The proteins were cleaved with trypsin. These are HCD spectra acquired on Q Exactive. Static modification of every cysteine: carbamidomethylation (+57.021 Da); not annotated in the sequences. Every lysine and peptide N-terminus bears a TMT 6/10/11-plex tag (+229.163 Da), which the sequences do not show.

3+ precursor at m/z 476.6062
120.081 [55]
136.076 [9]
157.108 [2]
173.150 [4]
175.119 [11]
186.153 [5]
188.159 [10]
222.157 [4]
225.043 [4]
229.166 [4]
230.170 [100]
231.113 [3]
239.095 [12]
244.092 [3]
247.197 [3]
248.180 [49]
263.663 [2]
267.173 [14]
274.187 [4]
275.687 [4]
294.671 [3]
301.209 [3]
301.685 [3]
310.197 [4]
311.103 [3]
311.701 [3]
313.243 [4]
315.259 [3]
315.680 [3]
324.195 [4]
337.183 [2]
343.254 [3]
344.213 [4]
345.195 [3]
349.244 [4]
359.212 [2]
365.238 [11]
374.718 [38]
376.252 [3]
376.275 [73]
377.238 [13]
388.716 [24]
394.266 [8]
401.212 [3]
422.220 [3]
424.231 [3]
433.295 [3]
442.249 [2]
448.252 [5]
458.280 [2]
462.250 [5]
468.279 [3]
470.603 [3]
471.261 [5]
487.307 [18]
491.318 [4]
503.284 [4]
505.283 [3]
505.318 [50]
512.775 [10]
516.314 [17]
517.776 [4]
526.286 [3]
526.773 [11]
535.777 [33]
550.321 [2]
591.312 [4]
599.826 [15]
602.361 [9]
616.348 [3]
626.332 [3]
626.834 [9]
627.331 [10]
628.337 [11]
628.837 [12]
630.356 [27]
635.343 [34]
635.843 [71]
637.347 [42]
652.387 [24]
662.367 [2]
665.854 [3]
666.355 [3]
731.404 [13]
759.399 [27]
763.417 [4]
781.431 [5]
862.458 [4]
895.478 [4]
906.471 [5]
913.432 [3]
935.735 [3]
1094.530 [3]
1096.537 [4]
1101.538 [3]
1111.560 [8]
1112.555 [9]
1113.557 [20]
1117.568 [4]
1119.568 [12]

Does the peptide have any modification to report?
None.

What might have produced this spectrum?
- FRNEFEK [99%]

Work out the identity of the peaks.
- imm F, 120.081
- cleaved tag, 230.170
- b(2)++, 267.173
- b(3)-NH3++, 315.680
- b(3)++, 324.195
- a(1)+, 349.244
- y(1)+, 376.275
- b(1)+, 377.238
- b(4)++, 388.716
- b(5)++, 462.250
- precursor-H2O+++, 470.603
- y(2)-H2O+, 487.307
- y(2)+, 505.318
- b(2)-NH3+, 516.314
- y(6)++, 526.286
- b(6)++, 526.773
- b(3)-NH3+, 630.356
- y(3)+, 652.387
- b(4)-NH3+, 759.399
- y(4)-H2O+, 763.417
- y(4)+, 781.431
- y(5)+, 895.478
- b(5)-NH3+, 906.471

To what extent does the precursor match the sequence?
A theoretical m/z of 476.6064 puts the error at -0.5 ppm.